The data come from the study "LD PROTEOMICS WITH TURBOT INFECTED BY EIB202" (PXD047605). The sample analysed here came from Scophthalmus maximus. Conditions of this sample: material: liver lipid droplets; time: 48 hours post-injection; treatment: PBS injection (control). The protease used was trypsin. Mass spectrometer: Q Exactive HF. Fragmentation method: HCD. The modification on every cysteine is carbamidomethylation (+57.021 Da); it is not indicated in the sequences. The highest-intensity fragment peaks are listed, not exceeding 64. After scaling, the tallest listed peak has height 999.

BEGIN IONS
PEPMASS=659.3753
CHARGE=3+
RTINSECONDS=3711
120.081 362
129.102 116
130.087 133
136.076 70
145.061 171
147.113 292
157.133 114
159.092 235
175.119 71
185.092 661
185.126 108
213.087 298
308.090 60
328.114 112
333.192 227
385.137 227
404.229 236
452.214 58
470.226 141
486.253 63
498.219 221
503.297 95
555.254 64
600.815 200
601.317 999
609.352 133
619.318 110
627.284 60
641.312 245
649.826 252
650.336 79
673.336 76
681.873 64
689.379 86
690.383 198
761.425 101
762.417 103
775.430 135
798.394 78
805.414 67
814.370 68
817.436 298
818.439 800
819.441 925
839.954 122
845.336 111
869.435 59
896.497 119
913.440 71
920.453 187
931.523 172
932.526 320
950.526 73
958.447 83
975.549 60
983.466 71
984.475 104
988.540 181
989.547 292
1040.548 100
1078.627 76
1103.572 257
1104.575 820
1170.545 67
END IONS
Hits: {"ALLEAVQYLHSLNIVHR": "good"}
Formula: C90H146N26O24; Precursor error: +1.9 ppm; Share of listed intensity explained: 8%; Measured neutral mass: 1975.104 Da; Stretches of unproven order: A1-L2, A5-V6, Q7-L9, H10-H16
Peak annotations: imm. Y at 136.076 | a2 at 157.133 | y1 at 175.119 | b2 at 185.126 | y11-NH3++ at 681.873 | y11++ at 690.383 | y13++ at 775.430 | y14++ at 839.954 | y15++ at 896.497 | y8 at 975.549